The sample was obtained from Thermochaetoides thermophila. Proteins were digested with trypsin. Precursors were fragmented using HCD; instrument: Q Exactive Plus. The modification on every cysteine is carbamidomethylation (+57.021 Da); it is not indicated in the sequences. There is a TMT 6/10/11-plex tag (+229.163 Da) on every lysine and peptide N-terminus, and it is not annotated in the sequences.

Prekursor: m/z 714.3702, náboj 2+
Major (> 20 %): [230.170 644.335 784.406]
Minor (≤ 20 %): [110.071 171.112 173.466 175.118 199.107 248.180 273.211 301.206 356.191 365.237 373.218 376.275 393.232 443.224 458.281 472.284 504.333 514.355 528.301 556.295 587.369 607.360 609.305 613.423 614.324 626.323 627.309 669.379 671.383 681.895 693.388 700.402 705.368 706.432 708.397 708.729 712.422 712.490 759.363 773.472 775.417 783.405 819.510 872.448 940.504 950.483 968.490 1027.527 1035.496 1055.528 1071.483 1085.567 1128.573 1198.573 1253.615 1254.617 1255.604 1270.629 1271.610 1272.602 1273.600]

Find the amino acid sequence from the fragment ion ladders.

A neutral mass of 1426.726 Da follows from the precursor at m/z 714.3702 with charge 2+.

y fragments, read from the C-terminus, starting with one water and one proton (19.018):
y1 175.118: +156.100 = R
y3 373.218: +198.100 = a gap that may be P + T (this step gives no order)
y(n) 644.335: +271.117 = a gap that may be D + R (this step gives no order)
y(n) 759.363: +115.028 = D
y(n) 872.448: +113.085 = L/I
Going from the last y ion to the whole peptide (MH+): 555.29 = maybe Y + Y, after taking off the terminal +229.16

b series, N-terminal end first, starting from the mass of a proton (1.007):
b1 393.232: +392.225 = Y with the terminal +229.16
b2 556.295: +163.063 = Y
b3 669.379: +113.084 = L/I
b4 784.406: +115.027 = D
b6 968.490: +184.084 = a gap that may be P + S (this step gives no order)
b7 1055.528: +87.038 = S
b9 1253.615: +198.087 = a gap that may be P + T (this step gives no order)
Between the last b ion and the whole peptide (MH+ - H2O): 156.11 = R

Sequence with mass gaps: YYLD<gap 184.084>S<gap 198.087>R. L stands for leucine or isoleucine, which have the same mass.

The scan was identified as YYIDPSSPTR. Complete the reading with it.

Gap 184.084 -> PS (184.085)
Gap 198.087 -> PT (198.100)
Peptide mass: 1426.730 Da (calculated).

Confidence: high
Ions assigned:
- 171.11: int. PT-CO
- 175.12: y1+
- 199.11: int. PT
- 230.17: intact tag
- 356.19: y3-NH3+
- 365.24: a1+
- 373.22: y3+
- 393.23: b1+
- 443.22: y4-NH3+
- 528.30: a2+
- 556.30: b2+
- 626.32: y6-H2O+
- 627.31: y6-NH3+
- 644.34: y6+
- 669.38: b3+
- 705.37: precursor-H2O++
- 759.36: y7+
- 784.41: b4+
- 872.45: y8+
- 950.48: b6-H2O+
- 968.49: b6+
- 1027.53: a7+
- 1055.53: b7+
- 1253.62: b9+
- 1254.62: b9+ isotope
Probable co-eluting peptide: YSEIVGSSK, charge 2, m/z 714.41; its peaks: y1+ 376.28, y4+ 607.36, b3+ 609.31, y5+ 706.43, y6+ 819.51